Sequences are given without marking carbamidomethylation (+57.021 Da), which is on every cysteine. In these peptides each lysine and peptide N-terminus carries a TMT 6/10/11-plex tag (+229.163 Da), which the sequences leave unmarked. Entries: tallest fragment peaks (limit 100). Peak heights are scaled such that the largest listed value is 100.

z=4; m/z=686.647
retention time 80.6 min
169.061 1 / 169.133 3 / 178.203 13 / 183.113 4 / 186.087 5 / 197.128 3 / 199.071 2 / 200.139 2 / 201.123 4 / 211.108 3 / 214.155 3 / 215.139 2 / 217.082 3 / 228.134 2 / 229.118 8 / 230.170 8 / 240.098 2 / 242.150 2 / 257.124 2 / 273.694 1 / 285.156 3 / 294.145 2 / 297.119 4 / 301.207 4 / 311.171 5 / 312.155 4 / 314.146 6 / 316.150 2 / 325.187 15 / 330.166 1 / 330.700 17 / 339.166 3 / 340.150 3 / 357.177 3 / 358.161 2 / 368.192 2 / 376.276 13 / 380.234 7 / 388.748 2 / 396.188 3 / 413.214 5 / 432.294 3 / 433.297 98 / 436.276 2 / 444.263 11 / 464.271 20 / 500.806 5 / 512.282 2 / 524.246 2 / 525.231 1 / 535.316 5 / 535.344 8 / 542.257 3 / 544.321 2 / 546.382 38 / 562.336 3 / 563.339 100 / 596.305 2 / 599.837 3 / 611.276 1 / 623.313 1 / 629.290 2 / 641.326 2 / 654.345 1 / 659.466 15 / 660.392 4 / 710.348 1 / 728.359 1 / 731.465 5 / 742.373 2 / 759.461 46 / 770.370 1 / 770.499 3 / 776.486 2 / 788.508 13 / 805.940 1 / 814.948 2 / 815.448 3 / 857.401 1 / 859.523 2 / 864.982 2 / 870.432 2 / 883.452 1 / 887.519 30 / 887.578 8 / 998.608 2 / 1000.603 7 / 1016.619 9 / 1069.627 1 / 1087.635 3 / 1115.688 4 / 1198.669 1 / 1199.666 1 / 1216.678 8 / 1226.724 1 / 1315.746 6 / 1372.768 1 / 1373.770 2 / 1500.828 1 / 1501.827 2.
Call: AYVPVQLSEVGQQVEVELLGK, probability 0.99
Mods: only the fixed ones
Chemical formula: C119[13C]8H209N27[15N]2O37
Theoretical neutral mass: 2742.5573 Da
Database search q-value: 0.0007
Protein match: Dimethylglycine dehydrogenase, mitochondrial (Dmgdh, Q9DBT9)
Protein's organism: Mus musculus
Residues whose order the peaks leave open: none
Annotation: {"376.276": "y1", "433.297": "y2", "546.382": "y3", "273.694": "y3^2", "659.466": "y4", "788.508": "y5", "887.578": "y6", "1016.619": "y7", "1115.688": "y8", "301.207": "b1", "464.271": "b2", "563.339": "b3", "660.392": "b4", "759.461": "b5", "887.519": "b6", "1000.603": "b7", "1087.635": "b8", "1216.678": "b9", "1315.746": "b10", "1372.768": "b11", "1500.828": "b12", "770.499": "y5-H2O", "998.608": "y7-H2O", "1226.724": "y9-NH3", "1069.627": "b8-H2O", "1198.669": "b9-H2O", "436.276": "a2", "535.344": "a3", "731.465": "a5", "859.523": "a6", "169.133": "internal VP-CO", "183.113": "internal LS-H2O", "186.087": "internal GQ", "197.128": "internal VP", "199.071": "internal SE-H2O", "200.139": "internal VQ-CO", "201.123": "internal LS", "211.108": "internal EV-H2O", "214.155": "internal QL-CO", "217.082": "internal SE", "228.134": "internal VQ", "229.118": "internal EV", "242.150": "internal QL", "257.124": "internal QQ", "285.156": "internal VGQ", "312.155": "internal LSE-H2O", "314.146": "internal GQQ", "316.150": "internal SEV", "325.187": "internal PVQ", "330.166": "internal LSE", "339.166": "internal QVE-H2O", "340.150": "internal EVE-H2O", "357.177": "internal QVE", "358.161": "internal EVE", "413.214": "internal VGQQ", "654.345": "internal PVQLSE", "230.170": "cleaved tag", "1199.666": "b9-H2O M+1", "1373.770": "b11 M+1", "1501.827": "b12 M+1"}

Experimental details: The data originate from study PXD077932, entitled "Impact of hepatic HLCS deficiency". Source species: Mus musculus. Sample conditions: run type: fraction series; material: liver; genotype: Hlcs floxed; time: 24 h fasted; tmt mix: eGFP-injected control and iCre-injected Hlcs liver knockout; fraction: 7. Protein cleavage by trypsin. Mass spectrometer: Orbitrap Fusion Lumos. Fragmentation method: HCD.